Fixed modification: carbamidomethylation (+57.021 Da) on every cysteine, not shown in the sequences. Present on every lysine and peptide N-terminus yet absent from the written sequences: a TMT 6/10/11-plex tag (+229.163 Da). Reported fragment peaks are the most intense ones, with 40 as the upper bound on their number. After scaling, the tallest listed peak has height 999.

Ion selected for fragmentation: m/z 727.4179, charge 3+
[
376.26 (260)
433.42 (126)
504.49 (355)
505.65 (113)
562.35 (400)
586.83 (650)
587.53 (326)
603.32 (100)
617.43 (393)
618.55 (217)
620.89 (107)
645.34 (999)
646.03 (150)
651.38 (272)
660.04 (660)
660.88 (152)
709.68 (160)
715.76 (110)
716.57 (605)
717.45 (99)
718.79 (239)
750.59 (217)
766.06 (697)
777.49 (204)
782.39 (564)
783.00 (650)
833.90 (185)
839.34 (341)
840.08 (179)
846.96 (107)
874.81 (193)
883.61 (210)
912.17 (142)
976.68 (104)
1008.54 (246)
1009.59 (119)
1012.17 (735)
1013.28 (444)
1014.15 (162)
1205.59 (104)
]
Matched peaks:
376.26 → y1 +K
433.42 → y2 +G
504.49 → y3 +A
617.43 → y4 +L
1008.54 → y7 +FED
562.35 → y8++ +D
846.96 → y11++ +VLK
586.83 → b6++
782.39 → b9++ +FED
839.34 → b10++ +L
874.81 → b11++ +A
651.38 → b7-H2O++
505.65 → y3 13C
1009.59 → y7 13C
Putative peptide: EEVLKDFEDLAGK (99%)
Modifications: only the fixed ones; Molecular formula: C90[13C]12H165N18[15N]3O30; Precursor error: -1.2 ppm; Bond coverage: 7 of 12; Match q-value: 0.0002; Protein match: tRNA (guanine(6)-N(2))-methyltransferase THUMP3 (THUMPD3, Q9BV44); Position in protein: 111-123; Protein's organism: Homo sapiens

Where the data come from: Species: Homo sapiens. The protease here was trypsin. Run on Orbitrap Fusion Lumos, fragmented with CID. Fragment m/z values are accurate only to about 0.5.